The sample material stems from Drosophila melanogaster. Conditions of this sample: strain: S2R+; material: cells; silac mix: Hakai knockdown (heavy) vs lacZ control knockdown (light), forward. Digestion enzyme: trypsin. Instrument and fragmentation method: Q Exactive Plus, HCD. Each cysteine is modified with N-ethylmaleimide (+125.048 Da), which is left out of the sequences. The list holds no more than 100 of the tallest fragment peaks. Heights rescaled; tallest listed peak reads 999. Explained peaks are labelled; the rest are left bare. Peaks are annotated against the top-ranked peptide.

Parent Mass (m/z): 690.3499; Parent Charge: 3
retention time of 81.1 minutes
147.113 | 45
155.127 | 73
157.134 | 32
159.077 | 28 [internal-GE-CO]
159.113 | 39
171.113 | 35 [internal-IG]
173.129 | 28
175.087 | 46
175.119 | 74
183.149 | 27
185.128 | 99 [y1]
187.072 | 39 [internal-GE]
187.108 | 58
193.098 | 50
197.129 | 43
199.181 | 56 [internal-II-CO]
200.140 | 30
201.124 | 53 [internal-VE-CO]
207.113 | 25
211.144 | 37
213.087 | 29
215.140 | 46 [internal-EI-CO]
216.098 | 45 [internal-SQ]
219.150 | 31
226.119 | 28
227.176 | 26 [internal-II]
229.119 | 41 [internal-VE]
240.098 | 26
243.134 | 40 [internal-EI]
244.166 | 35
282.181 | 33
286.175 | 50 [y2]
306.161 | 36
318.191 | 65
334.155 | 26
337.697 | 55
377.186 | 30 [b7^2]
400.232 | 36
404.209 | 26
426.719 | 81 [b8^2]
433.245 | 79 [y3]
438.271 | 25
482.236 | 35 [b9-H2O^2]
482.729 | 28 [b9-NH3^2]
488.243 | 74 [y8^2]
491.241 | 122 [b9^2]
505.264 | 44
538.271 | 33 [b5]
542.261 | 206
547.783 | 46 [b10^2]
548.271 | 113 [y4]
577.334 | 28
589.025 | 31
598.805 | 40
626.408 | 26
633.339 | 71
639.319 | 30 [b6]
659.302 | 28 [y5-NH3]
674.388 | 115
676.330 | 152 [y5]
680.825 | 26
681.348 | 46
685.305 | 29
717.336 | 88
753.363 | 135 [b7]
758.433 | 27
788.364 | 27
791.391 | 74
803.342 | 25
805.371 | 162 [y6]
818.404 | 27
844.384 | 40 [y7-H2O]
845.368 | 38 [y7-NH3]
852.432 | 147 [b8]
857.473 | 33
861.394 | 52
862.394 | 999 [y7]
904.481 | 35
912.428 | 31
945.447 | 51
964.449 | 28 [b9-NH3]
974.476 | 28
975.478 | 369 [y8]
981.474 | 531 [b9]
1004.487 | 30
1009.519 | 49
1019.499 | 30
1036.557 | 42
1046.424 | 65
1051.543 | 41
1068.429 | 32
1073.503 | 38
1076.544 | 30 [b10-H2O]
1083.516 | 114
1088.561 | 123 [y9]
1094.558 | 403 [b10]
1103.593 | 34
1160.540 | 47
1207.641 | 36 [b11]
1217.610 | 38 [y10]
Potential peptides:
1) K(+8)GESQTNVEIIGEQDFTR(+10) (confidence 99%)
PTMs: a heavy SILAC label on K1 and a heavy SILAC label on R18
Formula: C74[13C]12H139N19[15N]6O33
Calculated monoisotopic mass: 2068.0192 Da
Precursor mass error: +4.2 ppm
Bonds covered: 13 of 17
Taxon: Drosophila melanogaster
Measured neutral mass: 2068.028 Da
Stretches of unproven order: K1-Q5